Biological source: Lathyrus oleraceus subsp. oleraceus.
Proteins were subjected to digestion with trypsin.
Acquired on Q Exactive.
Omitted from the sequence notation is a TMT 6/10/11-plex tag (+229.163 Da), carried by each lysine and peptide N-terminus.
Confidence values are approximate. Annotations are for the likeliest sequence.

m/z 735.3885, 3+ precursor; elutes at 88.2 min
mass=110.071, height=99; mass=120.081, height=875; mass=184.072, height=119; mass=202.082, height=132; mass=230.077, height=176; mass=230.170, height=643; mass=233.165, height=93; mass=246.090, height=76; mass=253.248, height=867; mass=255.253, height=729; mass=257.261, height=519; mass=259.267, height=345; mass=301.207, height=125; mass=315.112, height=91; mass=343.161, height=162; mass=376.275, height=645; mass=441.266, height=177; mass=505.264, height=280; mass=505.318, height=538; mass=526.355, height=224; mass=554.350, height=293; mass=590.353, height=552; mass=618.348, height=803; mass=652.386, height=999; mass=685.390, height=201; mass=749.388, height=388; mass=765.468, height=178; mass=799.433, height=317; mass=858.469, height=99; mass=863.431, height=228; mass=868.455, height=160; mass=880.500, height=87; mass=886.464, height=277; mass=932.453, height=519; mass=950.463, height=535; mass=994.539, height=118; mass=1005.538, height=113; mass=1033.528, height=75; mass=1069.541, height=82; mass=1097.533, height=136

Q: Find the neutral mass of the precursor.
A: 2203.144 Da, the result of (m/z minus 1.00728) times 3.

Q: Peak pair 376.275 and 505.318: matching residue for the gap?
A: They sit 129.043 apart, and that matches glutamate (E) (residue mass 129.043).

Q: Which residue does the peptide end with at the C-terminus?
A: Lysine, i.e. K.

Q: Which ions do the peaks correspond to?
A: 376.275 -> y1 +K, 505.318 -> y2 +E, 652.386 -> y3 +F, 765.468 -> y4 +I, 880.500 -> y5 +D, 994.539 -> y6 +N, 301.207 -> b1 +A, 505.264 -> b3 +M[Oxidation]G, 618.348 -> b4 +I, 749.388 -> b5 +M, 863.431 -> b6 +N, 950.463 -> b7 +S, 1097.533 -> b8 +F, 441.266 -> b3-CH4SO, 554.350 -> b4-CH4SO, 685.390 -> b5-CH4SO, 799.433 -> b6-CH4SO, 886.464 -> b7-CH4SO, 932.453 -> b7-H2O, 1033.528 -> b8-CH4SO, 590.353 -> a4, 1069.541 -> a8, 184.072 -> internal-NS-H2O, 202.082 -> internal-NS, 230.077 -> internal-ND, 246.090 -> internal-MN, 343.161 -> internal-IND, 120.081 -> immonium F, 230.170 -> whole tag

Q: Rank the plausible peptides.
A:
- AM[Oxidation]GIMNSFINDIFEK [0.99]

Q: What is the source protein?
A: Histone H2B (Fragments) (HIS2B, Q99285, Pisum sativum), residues 53 to 67; the same sequence is also encoded elsewhere (other genes: 21).

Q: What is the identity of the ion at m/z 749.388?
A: For m/z 749.388, the assignment is b5: the first 5 residues (AMGIM), charge 1+.

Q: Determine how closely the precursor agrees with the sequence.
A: The theoretical m/z is 735.3880, which gives an error of +0.6 ppm.